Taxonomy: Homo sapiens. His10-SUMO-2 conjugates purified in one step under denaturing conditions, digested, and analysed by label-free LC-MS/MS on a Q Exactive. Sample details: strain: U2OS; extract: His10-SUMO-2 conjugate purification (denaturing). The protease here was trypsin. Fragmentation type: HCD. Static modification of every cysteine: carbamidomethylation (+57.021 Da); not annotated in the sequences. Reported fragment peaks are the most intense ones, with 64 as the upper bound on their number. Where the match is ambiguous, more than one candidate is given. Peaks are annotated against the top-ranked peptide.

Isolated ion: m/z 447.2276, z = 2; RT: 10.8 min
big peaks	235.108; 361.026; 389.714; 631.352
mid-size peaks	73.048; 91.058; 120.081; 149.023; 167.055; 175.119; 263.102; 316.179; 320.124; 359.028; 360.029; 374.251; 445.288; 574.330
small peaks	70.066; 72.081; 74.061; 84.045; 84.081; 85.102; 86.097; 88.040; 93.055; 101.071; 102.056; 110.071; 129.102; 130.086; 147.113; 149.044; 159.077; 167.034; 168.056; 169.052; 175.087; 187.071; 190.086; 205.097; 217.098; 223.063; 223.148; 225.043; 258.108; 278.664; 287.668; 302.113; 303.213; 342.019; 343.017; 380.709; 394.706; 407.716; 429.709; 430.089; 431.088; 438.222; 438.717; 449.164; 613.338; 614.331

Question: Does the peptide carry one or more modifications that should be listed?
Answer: Negative.

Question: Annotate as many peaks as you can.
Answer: y1 +R = 175.119 | y2 +K = 303.213 | y3 +A = 374.251 | y4 +A = 445.288 | y4^2+ = 223.148 | y5 +E = 574.330 | y5^2+ = 287.668 | y6 +G = 631.352 | y6^2+ = 316.179 | y7^2+ +F = 389.714 | b2 +DF = 263.102 | b3 +G = 320.124 | b4 +E = 449.164 | y5-H2O^2+ = 278.664 | y6-H2O = 613.338 | y6-NH3 = 614.331 | y7-H2O^2+ = 380.709 | b3-H2O = 302.113 | a1 = 88.040 | a2 = 235.108 | prec-H2O^2+ = 438.222 | prec-NH3^2+ = 438.717 | internal GE-CO = 159.077 | internal GE = 187.071 | internal FG = 205.097 | internal GEA = 258.108 | immonium E-H2O = 84.045 | immonium K-NH3 = 84.081 | immonium E = 102.056 | immonium F = 120.081

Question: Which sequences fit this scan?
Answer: DFGEAAKR (firm)